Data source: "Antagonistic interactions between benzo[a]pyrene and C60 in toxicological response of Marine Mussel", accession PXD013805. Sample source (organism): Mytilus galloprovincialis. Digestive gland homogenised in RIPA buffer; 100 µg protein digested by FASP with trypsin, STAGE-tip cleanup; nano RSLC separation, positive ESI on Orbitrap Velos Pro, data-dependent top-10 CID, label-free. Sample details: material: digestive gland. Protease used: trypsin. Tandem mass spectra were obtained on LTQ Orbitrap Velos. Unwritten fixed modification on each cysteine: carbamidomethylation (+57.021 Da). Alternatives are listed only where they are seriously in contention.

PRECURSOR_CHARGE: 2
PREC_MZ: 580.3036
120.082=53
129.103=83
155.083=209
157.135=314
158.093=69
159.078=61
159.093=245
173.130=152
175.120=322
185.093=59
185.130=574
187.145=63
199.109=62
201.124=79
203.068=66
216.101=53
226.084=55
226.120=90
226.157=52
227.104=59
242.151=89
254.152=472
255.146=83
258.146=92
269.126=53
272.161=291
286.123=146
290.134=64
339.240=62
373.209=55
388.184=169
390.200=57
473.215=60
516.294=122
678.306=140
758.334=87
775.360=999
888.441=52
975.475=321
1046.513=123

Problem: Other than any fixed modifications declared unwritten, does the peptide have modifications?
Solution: No, nothing to report.

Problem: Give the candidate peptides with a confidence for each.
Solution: IASLPGMWER
Confidence: very high, 99%

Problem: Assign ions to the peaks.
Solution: internal PG (155.083), a2 (157.135), y1-NH3 (158.093), internal AS (159.078), W immonium (159.093), internal SL-CO (173.130), y1 (175.120), b2 (185.130), internal SL (201.124), b3-H2O (254.152), b3 (272.161), internal PGM (286.123), y6^2 (388.184), y3-NH3 (473.215), y5 (678.306), y6-NH3 (758.334), y6 (775.360), y7 (888.441), y8 (975.475), y9 (1046.513)

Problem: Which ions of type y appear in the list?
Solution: y1, y5, y6, y7, y8 and y9.